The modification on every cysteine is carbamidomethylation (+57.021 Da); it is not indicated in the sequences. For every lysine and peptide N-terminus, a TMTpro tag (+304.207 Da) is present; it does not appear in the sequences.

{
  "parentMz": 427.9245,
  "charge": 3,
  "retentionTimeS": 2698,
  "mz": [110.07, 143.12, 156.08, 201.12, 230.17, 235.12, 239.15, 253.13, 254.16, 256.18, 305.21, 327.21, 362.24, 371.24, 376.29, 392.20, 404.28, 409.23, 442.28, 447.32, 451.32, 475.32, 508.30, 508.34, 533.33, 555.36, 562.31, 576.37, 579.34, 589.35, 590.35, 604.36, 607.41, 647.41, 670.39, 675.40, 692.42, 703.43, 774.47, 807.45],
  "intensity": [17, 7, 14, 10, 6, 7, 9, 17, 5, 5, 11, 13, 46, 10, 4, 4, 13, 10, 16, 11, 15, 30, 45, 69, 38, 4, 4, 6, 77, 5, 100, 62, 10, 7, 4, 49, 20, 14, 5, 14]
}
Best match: GIDLAVRPH (0.99)
Molecular formula: C51[13C]7H97N15[15N]2O15
Theoretical neutral mass: 1280.7526 Da
Intensity explained: 64%
Protein: Zinc phosphodiesterase ELAC protein 2 (Elac2, Q8CGS5)
Location: 154-162
Specificity: one end was not made by the enzyme
Order not shown by the fragments: none
Ions assigned: immonium H at 110.07, y1 at 156.08, y2-H2O at 235.12, y2 at 253.13, internal-RP at 254.16, internal-VR at 256.18, intact tag at 305.21, internal-AVR at 327.21, b1 at 362.24, y3-NH3 at 392.20, y3 at 409.23, a2 at 447.32, b2 at 475.32, y4 at 508.30, y5-NH3 at 562.31, y5 at 579.34, b3 at 590.35, y6-NH3 at 675.40, y6 at 692.42, b4 at 703.43, b5 at 774.47, y7 at 807.45

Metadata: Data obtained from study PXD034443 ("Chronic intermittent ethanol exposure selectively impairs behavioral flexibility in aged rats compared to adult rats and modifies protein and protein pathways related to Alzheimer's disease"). Species sampled: Rattus norvegicus. Recorded for this sample: material: hippocampus; time: aged (70 weeks old at start); tmt mix: ethanol gavage and water gavage rats; fraction: 4. Cleaved with trypsin. Instrument: Q Exactive HF.